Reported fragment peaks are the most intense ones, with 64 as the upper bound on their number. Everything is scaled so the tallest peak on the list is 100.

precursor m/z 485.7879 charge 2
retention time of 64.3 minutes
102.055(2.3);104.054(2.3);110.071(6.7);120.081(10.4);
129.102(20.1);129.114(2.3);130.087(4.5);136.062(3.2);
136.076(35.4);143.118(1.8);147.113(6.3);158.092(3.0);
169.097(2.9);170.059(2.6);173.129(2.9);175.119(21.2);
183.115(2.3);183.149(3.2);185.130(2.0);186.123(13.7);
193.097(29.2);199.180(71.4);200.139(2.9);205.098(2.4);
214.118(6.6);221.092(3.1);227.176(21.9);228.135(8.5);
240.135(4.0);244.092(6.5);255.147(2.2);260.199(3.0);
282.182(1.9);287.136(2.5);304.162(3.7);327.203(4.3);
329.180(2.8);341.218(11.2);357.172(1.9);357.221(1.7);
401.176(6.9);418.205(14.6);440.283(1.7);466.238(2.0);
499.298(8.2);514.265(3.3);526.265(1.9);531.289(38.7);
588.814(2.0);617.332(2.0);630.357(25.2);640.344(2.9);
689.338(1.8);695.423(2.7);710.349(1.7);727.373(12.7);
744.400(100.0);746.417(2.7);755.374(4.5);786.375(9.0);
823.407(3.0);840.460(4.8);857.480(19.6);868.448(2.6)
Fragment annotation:
* 175.119 = y1 +R
* 304.162 = y2 +E
* 418.205 = y3 +N
* 531.289 = y4 +L
* 630.357 = y5 +V
* 744.400 = y6 +N
* 857.480 = y7 +L
* 227.176 = b2 +LL
* 341.218 = b3 +N
* 440.283 = b4 +V
* 158.092 = y1-NH3
* 287.136 = y2-NH3
* 401.176 = y3-NH3
* 514.265 = y4-NH3
* 727.373 = y6-NH3
* 840.460 = y7-NH3
* 199.180 = a2
* 186.123 = int. NV-CO
* 200.139 = int. LN-CO
* 214.118 = int. NV
* 228.135 = int. LN
* 244.092 = int. NE
* 327.203 = int. LNV
* 102.055 = immonium E
* 129.114 = immonium R
Peptide call: LLNVLNER, 99%
Modifications: none
Elemental formula: C42H75N13O13
Theoretical neutral mass: 969.5607 Da
Matched intensity: 67%
Bonds covered: 7 of 7
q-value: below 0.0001
From protein: Glutathione S-transferase enzyme with thioredoxin-like domain protein (gst, Q1LDI5)
Neutral mass: 969.561 Da
Order not fixed by the main ion series: none

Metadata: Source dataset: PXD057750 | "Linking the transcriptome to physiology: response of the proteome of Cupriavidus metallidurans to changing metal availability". Sample organism: Cupriavidus metallidurans CH34. The sample: medium: Tris-buffered mineral salt medium with sodium gluconate. Proteins were subjected to digestion with trypsin. The instrument in this experiment was Orbitrap Exploris 480; ions were fragmented by HCD.